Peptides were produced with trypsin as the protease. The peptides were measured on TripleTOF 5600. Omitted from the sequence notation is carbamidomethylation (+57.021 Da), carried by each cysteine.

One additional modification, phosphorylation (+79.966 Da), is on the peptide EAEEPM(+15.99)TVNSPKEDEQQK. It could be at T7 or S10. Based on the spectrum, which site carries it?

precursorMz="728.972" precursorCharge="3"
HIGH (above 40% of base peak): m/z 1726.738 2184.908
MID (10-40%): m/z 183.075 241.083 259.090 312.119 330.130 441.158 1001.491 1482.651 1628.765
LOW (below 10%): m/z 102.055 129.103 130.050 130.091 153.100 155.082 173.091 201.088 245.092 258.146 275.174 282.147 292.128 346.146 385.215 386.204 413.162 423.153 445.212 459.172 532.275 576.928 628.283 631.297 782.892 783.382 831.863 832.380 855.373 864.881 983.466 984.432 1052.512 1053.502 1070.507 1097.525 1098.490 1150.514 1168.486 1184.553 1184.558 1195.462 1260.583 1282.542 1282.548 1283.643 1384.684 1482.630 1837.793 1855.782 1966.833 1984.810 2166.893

The modified residue is S10: EAEEPM(+15.99)TVNS(+79.97)PKEDEQQK. Localization to S10 is in line with y9 at 1168.486 and y10 at 1282.542; localization to T7 is not.

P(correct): 0.99
Marked peaks:
mz,ion
102.055,a1
129.103,y1-H2O
173.091,a2
183.075,b2-H2O
201.088,b2
258.146,y2-NH3
275.174,y2
312.119,b3-H2O
330.130,b3
346.146,PM(+15.99)T internal
386.204,y3-NH3
441.158,b4-H2O
445.212,PM(+15.99)TV internal
459.172,b4
532.275,y4
1001.491,y8
1070.507,y9-H3PO4
1168.486,y9
1184.553,y10-H3PO4
1282.542,y10
1384.684,y12-H3PO4
1482.651,y12
1628.765,y14-H3PO4
1726.738,y14
1837.793,y15-H2O
1855.782,y15
1966.833,y16-H2O
1984.810,y16
2184.908,precursor